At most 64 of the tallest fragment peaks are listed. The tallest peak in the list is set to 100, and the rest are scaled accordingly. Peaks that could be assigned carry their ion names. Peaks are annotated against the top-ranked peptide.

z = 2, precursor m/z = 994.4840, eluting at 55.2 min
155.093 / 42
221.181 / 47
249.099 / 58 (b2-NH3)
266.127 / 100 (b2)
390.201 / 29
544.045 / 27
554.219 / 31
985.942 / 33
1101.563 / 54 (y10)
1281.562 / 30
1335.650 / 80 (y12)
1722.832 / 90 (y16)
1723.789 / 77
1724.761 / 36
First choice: HQSSNVSFGINQAVETNR
Estimated confidence: tentative, 60%
Could also be: another sequence or form (tentative, 40%)

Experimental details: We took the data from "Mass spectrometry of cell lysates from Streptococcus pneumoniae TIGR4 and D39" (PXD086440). The study's record names Streptococcus pneumoniae TIGR4 and Streptococcus pneumoniae D39. Sample conditions: strain: TIGR4; genotype: wild type; material: cell lysate; extract: size-exclusion fractions 4-5, >10 kDa, SDS-PAGE band. Cleaved with trypsin. MS/MS acquired on Q Exactive HF.